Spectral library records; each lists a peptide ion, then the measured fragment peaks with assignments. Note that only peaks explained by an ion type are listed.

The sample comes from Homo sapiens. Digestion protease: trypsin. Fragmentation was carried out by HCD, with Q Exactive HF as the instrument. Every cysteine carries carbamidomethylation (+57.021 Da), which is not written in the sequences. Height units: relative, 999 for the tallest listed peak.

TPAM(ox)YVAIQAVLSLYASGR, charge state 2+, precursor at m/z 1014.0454
-----
171.113 = 284 [a2]
175.120 = 999 [y1]
199.108 = 232 [b2]
417.180 = 282 [b4]
553.282 = 303 [y5]
615.312 = 236 [b6-64]
686.350 = 206 [b7-64]
750.354 = 221 [b7]
753.384 = 361 [y7]
866.458 = 314 [y8]
973.496 = 267 [b9-18]
1005.042 = 308 [parent-18^2+]
1036.568 = 391 [y10]
1164.634 = 739 [y11]
1277.697 = 466 [y12]
1348.759 = 830 [y13]
1447.810 = 349 [y14]
-----
Reliability: probable, 95%